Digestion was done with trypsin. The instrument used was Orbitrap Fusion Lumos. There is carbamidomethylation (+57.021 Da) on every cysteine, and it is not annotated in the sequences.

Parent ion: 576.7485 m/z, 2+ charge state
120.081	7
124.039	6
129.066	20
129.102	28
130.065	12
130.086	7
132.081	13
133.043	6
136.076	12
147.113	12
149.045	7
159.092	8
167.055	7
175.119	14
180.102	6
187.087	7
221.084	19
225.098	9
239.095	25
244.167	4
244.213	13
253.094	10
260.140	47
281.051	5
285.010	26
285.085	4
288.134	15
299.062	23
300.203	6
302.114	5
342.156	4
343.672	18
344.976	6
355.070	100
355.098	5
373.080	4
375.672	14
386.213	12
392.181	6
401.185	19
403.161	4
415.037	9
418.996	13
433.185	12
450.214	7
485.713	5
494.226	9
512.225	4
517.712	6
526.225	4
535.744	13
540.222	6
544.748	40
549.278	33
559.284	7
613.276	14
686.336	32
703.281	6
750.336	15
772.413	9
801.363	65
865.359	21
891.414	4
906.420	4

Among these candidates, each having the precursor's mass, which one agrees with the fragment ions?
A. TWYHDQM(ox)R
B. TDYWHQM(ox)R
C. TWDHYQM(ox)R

Choice C, TWDHYQM(ox)R. Ion matches (b and y): 7 for A, 4 for B and 12 for C.

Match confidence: 99%
Peaks accounted for: 136.076 is Y immonium, 159.092 is W immonium, 175.119 is y1, 260.140 is a2, 288.134 is b2, 343.672 is y5-CH4SO²⁺, 375.672 is y5²⁺, 386.213 is y3-CH4SO, 401.185 is y6-CH4SO²⁺, 403.161 is b3, 433.185 is y6²⁺, 450.214 is y3, 494.226 is y7-CH4SO²⁺, 512.225 is a4, 517.712 is y7-NH3²⁺, 526.225 is y7²⁺, 540.222 is b4, 544.748 is p-CH4SO²⁺, 549.278 is y4-CH4SO, 613.276 is y4, 686.336 is y5-CH4SO, 703.281 is b5, 750.336 is y5, 801.363 is y6-CH4SO, 865.359 is y6